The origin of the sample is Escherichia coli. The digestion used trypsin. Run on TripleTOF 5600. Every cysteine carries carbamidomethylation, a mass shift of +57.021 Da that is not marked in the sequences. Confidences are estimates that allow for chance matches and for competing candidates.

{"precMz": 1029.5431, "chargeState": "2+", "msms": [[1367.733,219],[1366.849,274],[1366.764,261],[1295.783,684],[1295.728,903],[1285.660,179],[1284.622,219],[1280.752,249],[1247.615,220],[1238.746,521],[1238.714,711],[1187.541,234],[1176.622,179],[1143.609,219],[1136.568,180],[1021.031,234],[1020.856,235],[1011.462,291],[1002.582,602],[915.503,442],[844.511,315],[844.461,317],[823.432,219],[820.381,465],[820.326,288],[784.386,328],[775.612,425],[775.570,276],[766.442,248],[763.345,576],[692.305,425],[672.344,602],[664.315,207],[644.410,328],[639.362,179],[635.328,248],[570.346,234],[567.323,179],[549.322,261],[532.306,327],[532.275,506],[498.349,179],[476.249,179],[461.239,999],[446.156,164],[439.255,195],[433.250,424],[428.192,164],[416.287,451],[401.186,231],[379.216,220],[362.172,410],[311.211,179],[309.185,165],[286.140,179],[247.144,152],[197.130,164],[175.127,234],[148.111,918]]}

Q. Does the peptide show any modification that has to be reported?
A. Yes (dimethylation on the N-terminus and dimethylation on K20).

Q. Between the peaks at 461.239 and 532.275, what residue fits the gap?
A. Subtraction gives 71.036, which matches the residue mass of alanine (A) (71.037).

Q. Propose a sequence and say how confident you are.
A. {"(me2)-FADVACAGPLLAAELDALGK(me2)": "90%"}

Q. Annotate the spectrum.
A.
148.111,a1
247.144,b2
286.140,int ADV
362.172,b3
416.287,y4
461.239,b4
532.275,b5
644.410,y6
664.315,a6
692.305,b6
763.345,b7
820.381,b8
915.503,y9
1021.031,precursor-NH3²⁺
1143.609,b11
1238.746,y12
1285.660,b13

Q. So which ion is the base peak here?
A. The ion observed at m/z 461.239 is b4. It represents the first 4 residues (FADV), charge 1+.

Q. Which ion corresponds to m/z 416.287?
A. At m/z 416.287: y4, corresponding to the last 4 residues (ALGK), charge 1+.

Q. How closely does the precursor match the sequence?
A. Taking 1029.5506 as the calculated m/z, the error equals -7.3 ppm.